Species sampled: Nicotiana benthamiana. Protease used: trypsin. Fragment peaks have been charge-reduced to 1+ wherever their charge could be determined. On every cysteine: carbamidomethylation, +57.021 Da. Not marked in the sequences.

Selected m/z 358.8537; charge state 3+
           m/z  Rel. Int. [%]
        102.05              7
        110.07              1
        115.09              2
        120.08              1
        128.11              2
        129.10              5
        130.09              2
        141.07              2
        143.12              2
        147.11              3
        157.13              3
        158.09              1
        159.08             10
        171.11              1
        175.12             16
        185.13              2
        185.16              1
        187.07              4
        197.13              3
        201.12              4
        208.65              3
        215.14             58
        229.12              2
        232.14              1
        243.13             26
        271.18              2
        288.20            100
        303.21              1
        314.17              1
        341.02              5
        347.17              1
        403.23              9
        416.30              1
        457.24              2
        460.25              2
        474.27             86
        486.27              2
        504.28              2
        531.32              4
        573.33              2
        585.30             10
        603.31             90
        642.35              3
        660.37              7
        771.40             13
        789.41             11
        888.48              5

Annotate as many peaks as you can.
ion	m/z
imm E	102.05
y1-NH3	158.09
a2	159.08
y1	175.12
b2	187.07
y3++	208.65
y2	303.21
y3	416.30
y4	531.32
y5-H2O	642.35
y5	660.37
y6-H2O	771.40
y6	789.41
y7	888.48

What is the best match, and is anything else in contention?
1. DAVEEDLKR | 99%

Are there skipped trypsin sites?
The sequence shows 1: after K8.

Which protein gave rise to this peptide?
Nucleolin-like isoform X1 (LOC104215609, A0A1U7VBM2, Nicotiana sylvestris), residues 746 to 754; the same sequence is also encoded elsewhere (other genes: 2).